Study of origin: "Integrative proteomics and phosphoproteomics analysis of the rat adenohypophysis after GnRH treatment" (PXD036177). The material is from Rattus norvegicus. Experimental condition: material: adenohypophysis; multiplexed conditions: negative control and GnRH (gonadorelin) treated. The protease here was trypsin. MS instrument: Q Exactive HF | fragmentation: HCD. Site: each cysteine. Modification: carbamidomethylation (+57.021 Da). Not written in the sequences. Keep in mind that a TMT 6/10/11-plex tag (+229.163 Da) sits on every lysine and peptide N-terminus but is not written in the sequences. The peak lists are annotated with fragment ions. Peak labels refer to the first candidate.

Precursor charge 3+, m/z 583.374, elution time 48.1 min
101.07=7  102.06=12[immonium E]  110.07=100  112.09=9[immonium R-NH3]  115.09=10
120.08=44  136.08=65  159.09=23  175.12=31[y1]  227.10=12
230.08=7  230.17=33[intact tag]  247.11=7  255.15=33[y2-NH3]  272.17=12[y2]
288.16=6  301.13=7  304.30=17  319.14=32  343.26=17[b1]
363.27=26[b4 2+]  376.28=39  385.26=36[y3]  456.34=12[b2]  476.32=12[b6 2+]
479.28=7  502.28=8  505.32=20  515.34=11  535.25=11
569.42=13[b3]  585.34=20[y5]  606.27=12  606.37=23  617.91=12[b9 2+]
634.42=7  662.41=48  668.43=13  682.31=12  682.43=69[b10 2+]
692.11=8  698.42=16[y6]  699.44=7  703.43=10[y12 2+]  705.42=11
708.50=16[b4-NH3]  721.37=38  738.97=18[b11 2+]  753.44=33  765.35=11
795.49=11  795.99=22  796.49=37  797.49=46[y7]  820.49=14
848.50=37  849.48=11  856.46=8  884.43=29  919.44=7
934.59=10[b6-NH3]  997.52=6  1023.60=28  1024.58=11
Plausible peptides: {"LLLRPEVLAEIPR": "99%"}
Theoretical neutral mass: 1747.0923 Da
Intensity explained: 35%
Bonds covered: 11 of 12
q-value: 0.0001
Protein: Pappalysin 2 (Pappa2, A0A0G2JU68)
Organism: Rattus norvegicus
Neutral mass: 1747.100 Da
Residues whose order the peaks leave open: P5-E6